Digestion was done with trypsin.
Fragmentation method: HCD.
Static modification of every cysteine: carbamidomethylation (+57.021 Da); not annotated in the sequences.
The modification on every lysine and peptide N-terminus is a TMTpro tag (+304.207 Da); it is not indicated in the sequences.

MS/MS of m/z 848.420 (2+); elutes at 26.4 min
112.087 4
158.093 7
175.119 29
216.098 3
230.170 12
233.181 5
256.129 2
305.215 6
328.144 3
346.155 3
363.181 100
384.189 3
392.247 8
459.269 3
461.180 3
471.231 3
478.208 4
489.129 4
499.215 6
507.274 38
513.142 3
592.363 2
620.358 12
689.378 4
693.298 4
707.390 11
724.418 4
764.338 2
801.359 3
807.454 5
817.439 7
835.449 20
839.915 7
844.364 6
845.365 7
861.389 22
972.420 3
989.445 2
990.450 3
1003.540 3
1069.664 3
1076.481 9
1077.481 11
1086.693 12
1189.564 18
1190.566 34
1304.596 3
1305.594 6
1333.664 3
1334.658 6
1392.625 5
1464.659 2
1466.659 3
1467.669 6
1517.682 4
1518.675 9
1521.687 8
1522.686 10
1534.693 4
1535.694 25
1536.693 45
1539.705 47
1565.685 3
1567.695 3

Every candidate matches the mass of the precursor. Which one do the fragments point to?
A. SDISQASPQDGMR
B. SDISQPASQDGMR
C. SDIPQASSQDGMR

Answer: B, SDISQPASQDGMR.

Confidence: 99%
Fragment matches:
immonium R-NH3	112.087
y1-NH3+	158.093
y1+	175.119
internal SQ	216.098
internal PAS	256.129
whole tag	305.215
y3-NH3+	346.155
y3+	363.181
internal SQPA	384.189
b1+	392.247
y4-NH3+	461.180
y4+	478.208
internal PASQD	499.215
b2+	507.274
a3+	592.363
b3+	620.358
b4-H2O+	689.378
y6+	693.298
b4+	707.390
y7+	764.338
a5+	807.454
b5-H2O+	817.439
b5+	835.449
y8-NH3+	844.364
y8-NH3+ M+1	845.365
y8+	861.389
y9-NH3+	972.420
y9+	989.445
y9+ M+1	990.450
b7+	1003.540
y10+	1076.481
y10+ M+1	1077.481
y11+	1189.564
y12+	1304.596
b10+	1333.664